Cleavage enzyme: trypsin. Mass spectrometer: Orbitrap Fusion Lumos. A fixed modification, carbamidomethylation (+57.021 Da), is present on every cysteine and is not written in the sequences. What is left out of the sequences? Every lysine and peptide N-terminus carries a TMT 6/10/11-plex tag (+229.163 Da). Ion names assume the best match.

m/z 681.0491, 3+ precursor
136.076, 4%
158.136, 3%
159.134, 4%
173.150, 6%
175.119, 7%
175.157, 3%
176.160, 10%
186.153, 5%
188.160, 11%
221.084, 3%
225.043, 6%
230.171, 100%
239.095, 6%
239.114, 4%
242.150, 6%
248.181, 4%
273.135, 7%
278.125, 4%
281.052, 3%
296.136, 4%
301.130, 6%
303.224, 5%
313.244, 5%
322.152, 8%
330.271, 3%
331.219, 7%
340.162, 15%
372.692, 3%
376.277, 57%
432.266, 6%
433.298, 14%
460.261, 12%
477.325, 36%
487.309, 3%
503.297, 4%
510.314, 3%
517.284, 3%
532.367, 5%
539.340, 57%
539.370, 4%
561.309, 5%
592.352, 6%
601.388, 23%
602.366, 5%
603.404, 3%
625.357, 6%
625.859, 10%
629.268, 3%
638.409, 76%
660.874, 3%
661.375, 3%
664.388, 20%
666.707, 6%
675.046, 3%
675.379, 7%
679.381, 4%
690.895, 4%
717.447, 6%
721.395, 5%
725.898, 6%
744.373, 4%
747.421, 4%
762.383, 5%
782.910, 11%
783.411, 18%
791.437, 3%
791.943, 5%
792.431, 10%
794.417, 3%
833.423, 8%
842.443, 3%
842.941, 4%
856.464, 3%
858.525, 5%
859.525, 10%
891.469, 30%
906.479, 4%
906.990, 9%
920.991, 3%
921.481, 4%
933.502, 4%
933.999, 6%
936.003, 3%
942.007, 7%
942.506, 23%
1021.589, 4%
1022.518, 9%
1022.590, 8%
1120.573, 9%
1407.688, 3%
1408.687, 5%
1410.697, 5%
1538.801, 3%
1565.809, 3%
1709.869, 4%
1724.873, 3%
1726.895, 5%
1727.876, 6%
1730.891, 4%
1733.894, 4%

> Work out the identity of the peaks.
cleaved tag	230.171
a1	303.224
b1	331.219
y1	376.277
a2	432.266
b2	460.261
y2	477.325
b5²⁺	510.314
b3	561.309
y3	592.352
b7²⁺	625.357
b8²⁺	660.874
b8²⁺ iso1	661.375
precursor-H2O³⁺	675.046
precursor-NH3³⁺	675.379
y4	721.395
b10²⁺	782.910
b10²⁺ iso1	783.411
y10²⁺	791.437
y10²⁺ iso1	791.943
y5	792.431
y6	921.481
y7	1022.518

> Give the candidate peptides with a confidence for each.
TETTKTEAEDTK 0.99
Likely also present: EGTGSTATSSGSAGGAVGK/3 at m/z 680.69, with y2 433.298, b3 517.284, y3 532.367, y4 603.404, y6 717.447, b6 762.383, b7 833.423